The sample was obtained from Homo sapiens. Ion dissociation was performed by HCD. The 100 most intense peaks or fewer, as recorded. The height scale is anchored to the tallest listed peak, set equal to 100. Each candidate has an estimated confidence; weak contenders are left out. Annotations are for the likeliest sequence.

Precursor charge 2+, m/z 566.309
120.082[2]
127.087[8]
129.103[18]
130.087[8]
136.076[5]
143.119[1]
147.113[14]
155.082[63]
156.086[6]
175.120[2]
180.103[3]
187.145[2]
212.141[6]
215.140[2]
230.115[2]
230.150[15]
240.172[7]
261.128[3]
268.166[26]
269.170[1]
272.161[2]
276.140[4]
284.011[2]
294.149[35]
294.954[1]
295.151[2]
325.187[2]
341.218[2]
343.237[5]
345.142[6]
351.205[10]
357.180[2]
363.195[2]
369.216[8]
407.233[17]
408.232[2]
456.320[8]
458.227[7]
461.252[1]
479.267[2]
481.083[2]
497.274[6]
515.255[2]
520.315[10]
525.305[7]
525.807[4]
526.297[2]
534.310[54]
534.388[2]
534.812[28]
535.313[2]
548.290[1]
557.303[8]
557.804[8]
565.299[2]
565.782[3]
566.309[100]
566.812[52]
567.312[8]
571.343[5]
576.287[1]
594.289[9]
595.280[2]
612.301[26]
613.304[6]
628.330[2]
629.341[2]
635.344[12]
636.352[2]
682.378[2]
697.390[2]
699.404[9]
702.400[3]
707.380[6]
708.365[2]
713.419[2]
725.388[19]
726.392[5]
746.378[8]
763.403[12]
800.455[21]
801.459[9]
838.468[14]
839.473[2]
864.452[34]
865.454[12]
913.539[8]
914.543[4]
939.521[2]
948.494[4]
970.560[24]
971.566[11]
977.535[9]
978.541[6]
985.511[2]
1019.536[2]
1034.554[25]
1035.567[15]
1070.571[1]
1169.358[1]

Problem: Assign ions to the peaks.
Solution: 127.087 [a2] | 129.103 [y1-H2O] | 130.087 [y1-NH3] | 147.113 [y1] | 155.082 [b2] | 156.086 [b2+i] | 187.145 [int LT-CO] | 215.140 [int LT] | 230.115 [int TQ] | 230.150 [y2-CH4SO] | 240.172 [a3] | 261.128 [int IM(ox)] | 268.166 [b3] | 269.170 [b3+i] | 272.161 [int GLT] | 276.140 [y2-H2O] | 294.149 [y2] | 295.151 [y2+i] | 341.218 [a4] | 343.237 [y3-CH4SO] | 345.142 [int TQD] | 351.205 [b4-H2O] | 357.180 [int QDI] | 369.216 [b4] | 407.233 [y3] | 456.320 [y4-CH4SO] | 458.227 [int LTQD] | 479.267 [b5-H2O] | 497.274 [b5] | 520.315 [y4] | 534.310 [precursor-CH4SO^2] | 534.812 [precursor-CH4SO^2+i] | 535.313 [precursor-CH4SO^2+2i] | 557.303 [precursor-H2O^2] | 557.804 [precursor-H2O^2+i] | 566.309 [precursor^2] | 566.812 [precursor^2+i] | 567.312 [precursor^2+2i] | 571.343 [y5-CH4SO] | 594.289 [b6-H2O] | 595.280 [b6-NH3] | 612.301 [b6] | 613.304 [b6+i] | 635.344 [y5] | 636.352 [y5+i] | 697.390 [a7] | 699.404 [y6-CH4SO] | 707.380 [b7-H2O] | 708.365 [b7-NH3] | 725.388 [b7] | 726.392 [b7+i] | 746.378 [y6-NH3] | 763.403 [y6] | 800.455 [y7-CH4SO] | 801.459 [y7-CH4SO+i] | 838.468 [b8] | 839.473 [b8+i] | 864.452 [y7] | 865.454 [y7+i] | 913.539 [y8-CH4SO] | 914.543 [y8-CH4SO+i] | 970.560 [y9-CH4SO] | 971.566 [y9-CH4SO+i] | 977.535 [y8] | 978.541 [y8+i] | 985.511 [b9] | 1034.554 [y9]

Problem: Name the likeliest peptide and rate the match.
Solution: PGLTQDIIM(ox)K [99%]

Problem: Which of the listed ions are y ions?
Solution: y1, y2, y3, y4, y5, y6, y7, y8 and y9.

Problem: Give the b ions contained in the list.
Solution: b2, b3, b4, b5, b6, b7, b8 and b9.